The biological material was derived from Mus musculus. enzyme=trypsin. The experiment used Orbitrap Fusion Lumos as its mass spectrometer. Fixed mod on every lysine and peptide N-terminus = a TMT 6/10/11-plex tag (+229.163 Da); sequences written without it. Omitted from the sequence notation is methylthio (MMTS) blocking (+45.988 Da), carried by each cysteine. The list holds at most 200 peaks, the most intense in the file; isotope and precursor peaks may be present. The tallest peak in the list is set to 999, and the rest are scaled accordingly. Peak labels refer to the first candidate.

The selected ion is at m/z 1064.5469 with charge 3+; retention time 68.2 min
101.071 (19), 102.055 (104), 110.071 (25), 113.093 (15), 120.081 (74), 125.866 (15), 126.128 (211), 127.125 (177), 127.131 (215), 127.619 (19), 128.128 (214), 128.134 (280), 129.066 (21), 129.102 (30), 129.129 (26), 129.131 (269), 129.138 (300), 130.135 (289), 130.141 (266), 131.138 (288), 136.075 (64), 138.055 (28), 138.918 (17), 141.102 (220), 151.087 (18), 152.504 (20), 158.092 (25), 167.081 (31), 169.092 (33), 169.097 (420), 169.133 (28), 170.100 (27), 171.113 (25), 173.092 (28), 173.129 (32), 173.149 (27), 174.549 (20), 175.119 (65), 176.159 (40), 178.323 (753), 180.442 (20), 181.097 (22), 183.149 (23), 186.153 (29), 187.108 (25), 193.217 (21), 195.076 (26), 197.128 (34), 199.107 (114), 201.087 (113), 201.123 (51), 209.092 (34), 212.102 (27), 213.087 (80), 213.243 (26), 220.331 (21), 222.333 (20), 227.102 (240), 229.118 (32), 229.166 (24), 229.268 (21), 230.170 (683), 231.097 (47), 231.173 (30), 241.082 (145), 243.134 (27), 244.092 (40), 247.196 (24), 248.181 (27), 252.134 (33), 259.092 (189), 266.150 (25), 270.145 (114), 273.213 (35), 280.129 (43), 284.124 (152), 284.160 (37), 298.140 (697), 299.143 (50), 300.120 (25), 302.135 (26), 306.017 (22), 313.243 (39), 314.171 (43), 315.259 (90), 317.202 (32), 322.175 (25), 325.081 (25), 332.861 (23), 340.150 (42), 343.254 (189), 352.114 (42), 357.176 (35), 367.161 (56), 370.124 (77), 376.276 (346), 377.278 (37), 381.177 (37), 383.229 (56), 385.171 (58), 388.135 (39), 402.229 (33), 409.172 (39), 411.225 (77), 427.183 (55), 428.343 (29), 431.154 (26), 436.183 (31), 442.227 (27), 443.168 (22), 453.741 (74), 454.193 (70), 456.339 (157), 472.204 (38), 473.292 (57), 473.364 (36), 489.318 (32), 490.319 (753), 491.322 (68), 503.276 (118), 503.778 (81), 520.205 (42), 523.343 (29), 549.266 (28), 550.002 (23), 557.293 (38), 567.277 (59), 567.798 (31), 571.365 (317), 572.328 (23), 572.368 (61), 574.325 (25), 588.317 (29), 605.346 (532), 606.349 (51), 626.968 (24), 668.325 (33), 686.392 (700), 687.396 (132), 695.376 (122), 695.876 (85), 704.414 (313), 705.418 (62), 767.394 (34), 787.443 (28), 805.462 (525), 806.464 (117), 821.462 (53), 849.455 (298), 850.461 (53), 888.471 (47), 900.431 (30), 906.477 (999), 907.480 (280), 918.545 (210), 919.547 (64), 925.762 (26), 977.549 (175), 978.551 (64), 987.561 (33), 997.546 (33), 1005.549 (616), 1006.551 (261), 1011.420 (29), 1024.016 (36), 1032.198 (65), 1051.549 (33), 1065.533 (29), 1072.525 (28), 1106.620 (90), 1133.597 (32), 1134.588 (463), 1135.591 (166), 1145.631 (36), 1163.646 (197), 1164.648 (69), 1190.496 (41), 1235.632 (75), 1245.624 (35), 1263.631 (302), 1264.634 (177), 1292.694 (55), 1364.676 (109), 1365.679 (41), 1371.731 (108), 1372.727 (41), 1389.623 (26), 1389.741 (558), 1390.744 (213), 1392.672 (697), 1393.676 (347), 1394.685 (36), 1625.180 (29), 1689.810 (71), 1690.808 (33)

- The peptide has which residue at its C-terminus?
  Lysine (K).

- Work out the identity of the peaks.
  376.276 -> y_1 +K; 490.319 -> y_2 +N; 605.346 -> y_3 +D; 704.414 -> y_4 +V; 805.462 -> y_5 +T; 918.545 -> y_6 +L; 1106.620 -> y_8 +TS; 1163.646 -> y_9 +G; 1292.694 -> y_10 +E; 1389.741 -> y_11 +P; 695.376 -> y_11 2+; 343.254 -> b_1 +L; 456.339 -> b_2 +I; 571.365 -> b_3 +D; 686.392 -> b_4 +D; 849.455 -> b_5 +Y; 906.477 -> b_6 +G; 1005.549 -> b_7 +V; 1134.588 -> b_8 +E; 1263.631 -> b_9 +E; 1392.672 -> b_10 +E; 1689.810 -> b_13 +PAE; 473.292 -> y_2-NH3; 588.317 -> y_3-NH3; 987.561 -> y_7-H2O; 1145.631 -> y_9-H2O; 1371.731 -> y_11-H2O; 888.471 -> b_6-H2O; 1245.624 -> b_9-H2O; 315.259 -> a_1; 428.343 -> a_2; 821.462 -> a_5; 977.549 -> a_7; 1235.632 -> a_9; 1364.676 -> a_10; 141.102 -> internal PA-CO; 169.097 -> internal PA; 173.092 -> internal AE-CO; 173.129 -> internal SL-CO; 199.107 -> internal EP-CO; 201.087 -> internal AE; 201.123 -> internal SL; 209.092 -> internal EP-H2O; 227.102 -> internal EP; 229.118 -> internal ID; 231.097 -> internal EE-CO; 241.082 -> internal EE-H2O; 243.134 -> internal EL; 259.092 -> internal EE; 280.129 -> internal EPA-H2O; 284.124 -> internal PEG; 298.140 -> internal EPA; 314.171 -> internal AEL; 370.124 -> internal EEE-H2O; 385.171 -> internal PEGT; 388.135 -> internal EEE; 411.225 -> internal PAEL; 427.183 -> internal EEPA; 472.204 -> internal PEGTS; 102.055 -> Imm-E; 136.075 -> Imm-Y; 230.170 -> cleaved tag; 126.128 -> tag reporter; 127.125 -> tag reporter; 127.131 -> tag reporter; 128.128 -> tag reporter; 128.134 -> tag reporter; 129.129 -> tag reporter; 129.131 -> tag reporter; 129.138 -> tag reporter; 130.135 -> tag reporter; 130.141 -> tag reporter; 131.138 -> tag reporter; 170.100 -> internal PA iso1; 231.173 -> cleaved tag iso1; 299.143 -> internal EPA iso1; 377.278 -> y_1 iso1; 491.322 -> y_2 iso1; 572.368 -> b_3 iso1; 606.349 -> y_3 iso1; 687.396 -> b_4 iso1; 695.876 -> y_11 2+ iso1; 705.418 -> y_4 iso1; 806.464 -> y_5 iso1; 850.461 -> b_5 iso1; 907.480 -> b_6 iso1; 919.547 -> y_6 iso1; 978.551 -> a_7 iso1; 1006.551 -> b_7 iso1; 1135.591 -> b_8 iso1; 1164.648 -> y_9 iso1; 1264.634 -> b_9 iso1; 1365.679 -> a_10 iso1; 1372.727 -> y_11-H2O iso1; 1390.744 -> y_11 iso1; 1393.676 -> b_10 iso1; 1394.685 -> b_10 iso2; 1690.808 -> b_13 iso1

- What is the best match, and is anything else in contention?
  * LIDDYGVEEEPAELPEGTSLTVDNK	0.99

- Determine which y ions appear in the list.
  y1, y2, y3, y4, y5, y6, y8, y9, y10 and y11.

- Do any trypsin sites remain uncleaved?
  Zero missed sites.

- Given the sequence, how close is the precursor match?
  Computed m/z 1064.5464, giving +0.4 ppm error.

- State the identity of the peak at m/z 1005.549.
  You are looking at b_7 at m/z 1005.549, which corresponds to the first 7 residues (LIDDYGV), charge 1+.